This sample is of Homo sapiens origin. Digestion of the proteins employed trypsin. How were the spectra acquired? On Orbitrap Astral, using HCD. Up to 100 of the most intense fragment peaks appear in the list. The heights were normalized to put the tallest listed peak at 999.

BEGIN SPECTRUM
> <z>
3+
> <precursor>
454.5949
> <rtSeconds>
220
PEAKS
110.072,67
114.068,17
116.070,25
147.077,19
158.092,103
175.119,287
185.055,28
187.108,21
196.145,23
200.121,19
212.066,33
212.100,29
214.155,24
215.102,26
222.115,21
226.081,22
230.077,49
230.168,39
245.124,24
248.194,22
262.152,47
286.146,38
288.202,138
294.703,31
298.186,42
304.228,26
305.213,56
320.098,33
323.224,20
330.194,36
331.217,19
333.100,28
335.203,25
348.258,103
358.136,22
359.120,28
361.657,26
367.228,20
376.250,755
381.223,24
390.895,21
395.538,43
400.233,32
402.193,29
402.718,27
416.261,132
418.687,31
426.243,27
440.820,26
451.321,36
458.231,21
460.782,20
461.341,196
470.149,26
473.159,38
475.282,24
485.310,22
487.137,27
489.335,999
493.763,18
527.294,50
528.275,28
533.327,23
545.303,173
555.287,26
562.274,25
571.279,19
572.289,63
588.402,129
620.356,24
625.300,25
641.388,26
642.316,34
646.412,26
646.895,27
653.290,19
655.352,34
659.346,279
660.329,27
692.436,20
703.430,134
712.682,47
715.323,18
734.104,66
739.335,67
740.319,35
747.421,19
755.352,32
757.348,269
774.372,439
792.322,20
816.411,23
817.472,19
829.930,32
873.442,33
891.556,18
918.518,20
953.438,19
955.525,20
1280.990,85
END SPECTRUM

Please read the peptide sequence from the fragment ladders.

The neutral mass is 1360.763 Da for the 3+ precursor at m/z 454.5949.

Stepping through the y ions from the C-terminus, beginning from water plus a proton (19.018):
y1 175.119: +156.101 = R
y2 288.202: +113.083 = L/I
y3 416.261: +128.059 = Q
y4 545.303: +129.042 = E
y5 659.346: +114.043 = N
y6 774.372: +115.026 = D
y7 873.442: +99.070 = V
From the last y ion to the whole peptide (MH+): 488.33 = a gap consistent with A + L/I, after taking off the terminal +304.21

Take a proton (1.007) as the start and read the b series from the N-terminus:
b1 376.250: +375.243 = A with the terminal +304.21
b2 489.335: +113.085 = L/I
b3 588.402: +99.067 = V
b4 703.430: +115.028 = D
b5 817.472: +114.042 = N

Matched peptide: (tmtpro)-ALVDNEQLR. Calculated mass: 1360.764 Da. The ladders do not distinguish L from I.

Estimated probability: 99%
Fragment annotation: {"y1-NH3": 158.092, "y1": 175.119, "int(VD-CO)": 187.108, "y3-NH3++": 200.121, "int(VD)": 215.102, "int(DN)": 230.077, "y2": 288.202, "whole tag": 305.213, "a1": 348.258, "int(DNE)": 359.120, "b1": 376.250, "y3": 416.261, "a2": 461.341, "b2": 489.335, "y8++": 493.763, "y4-H2O": 527.294, "y4-NH3": 528.275, "y4": 545.303, "b3": 588.402, "y5-NH3": 642.316, "y5": 659.346, "b4": 703.430, "y6-NH3": 757.348, "y6": 774.372, "b5": 817.472, "y7": 873.442}